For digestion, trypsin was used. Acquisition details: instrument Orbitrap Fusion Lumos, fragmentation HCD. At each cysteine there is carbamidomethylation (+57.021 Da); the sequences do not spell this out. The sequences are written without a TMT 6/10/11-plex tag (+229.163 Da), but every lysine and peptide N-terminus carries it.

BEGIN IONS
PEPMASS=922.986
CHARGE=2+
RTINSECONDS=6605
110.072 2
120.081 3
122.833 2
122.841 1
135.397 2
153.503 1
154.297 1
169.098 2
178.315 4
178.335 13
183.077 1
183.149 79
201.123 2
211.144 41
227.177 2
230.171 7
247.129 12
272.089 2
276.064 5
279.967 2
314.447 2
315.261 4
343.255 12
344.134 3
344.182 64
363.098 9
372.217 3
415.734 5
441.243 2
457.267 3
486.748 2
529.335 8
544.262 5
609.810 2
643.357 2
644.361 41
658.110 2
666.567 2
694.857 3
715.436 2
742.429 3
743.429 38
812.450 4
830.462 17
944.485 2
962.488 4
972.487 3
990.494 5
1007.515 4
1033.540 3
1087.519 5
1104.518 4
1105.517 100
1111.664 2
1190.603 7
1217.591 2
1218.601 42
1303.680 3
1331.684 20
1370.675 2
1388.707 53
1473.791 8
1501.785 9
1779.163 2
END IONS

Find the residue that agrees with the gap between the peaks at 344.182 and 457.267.
The difference is 113.085, which corresponds to leucine or isoleucine (L/I), residue mass 113.084.

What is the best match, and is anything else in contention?
* LWDVSCDLLGLPID	0.99

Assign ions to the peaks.
- 247.129: y2
- 344.182: y3
- 457.267: y4
- 343.255: b1
- 529.335: b2
- 644.361: b3
- 743.429: b4
- 830.462: b5
- 990.494: b6
- 1105.517: b7
- 1218.601: b8
- 1331.684: b9
- 1388.707: b10
- 1501.785: b11
- 812.450: b5-H2O
- 972.487: b6-H2O
- 1087.519: b7-H2O
- 315.261: a1
- 715.436: a4
- 1190.603: a8
- 1473.791: a11
- 183.149: int(LP-CO)
- 211.144: int(LP)
- 227.177: int(LL)
- 276.064: int(CD)
- 363.098: int(SCD)
- 230.171: whole tag

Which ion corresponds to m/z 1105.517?
The annotation at m/z 1105.517 is b7, which stands for the first 7 residues (LWDVSCD), charge 1+.